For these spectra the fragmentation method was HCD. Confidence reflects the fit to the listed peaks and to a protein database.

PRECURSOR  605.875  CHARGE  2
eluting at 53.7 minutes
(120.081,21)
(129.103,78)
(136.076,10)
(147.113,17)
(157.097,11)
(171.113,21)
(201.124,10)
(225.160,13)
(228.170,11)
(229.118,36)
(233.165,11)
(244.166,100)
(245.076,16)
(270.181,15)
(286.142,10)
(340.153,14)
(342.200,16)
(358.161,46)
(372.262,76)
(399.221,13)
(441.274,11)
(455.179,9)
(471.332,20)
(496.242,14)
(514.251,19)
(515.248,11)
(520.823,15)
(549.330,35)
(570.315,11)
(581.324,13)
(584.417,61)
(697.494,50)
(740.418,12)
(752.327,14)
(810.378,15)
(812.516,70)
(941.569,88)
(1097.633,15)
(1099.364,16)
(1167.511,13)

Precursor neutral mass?
1209.735 Da. Working: subtract the proton mass 1.00728 from the m/z, then multiply by 2.

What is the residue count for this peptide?
A total of 11 residues.

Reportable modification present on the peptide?
No modification to report.

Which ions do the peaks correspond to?
244.17 y2, 941.57 y8, 129.10 y1-H2O, 372.26 y3, 812.52 y7, 584.42 y5, 697.49 y6, 358.16 int EDI, 229.12 int VE, 549.33 y10++, 171.11 b2, 471.33 y4, 514.25 b5, 147.11 y1, 245.08 int ED, 342.20 int DIL, 270.18 b3, 520.82 y9++, 496.24 b5-H2O, 340.15 int EDI-H2O, 399.22 b4, 740.42 b7, 157.10 int GV, 228.17 int VK, 441.27 int DILV, 201.12 int VE-CO, 286.14 int GVE

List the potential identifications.
LGVEDILVKPK (high, 99%)

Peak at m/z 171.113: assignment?
For m/z 171.113, the assignment is b2: the first 2 residues (LG), charge 1+.

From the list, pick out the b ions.
b2, b3, b4, b5 and b7.

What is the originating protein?
DNA-directed RNA polymerase I subunit RPA1 (POLR1A, O95602), residues 797 to 807.

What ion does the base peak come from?
At m/z 244.166 the ion is y2, which denotes the last 2 residues (PK), charge 1+.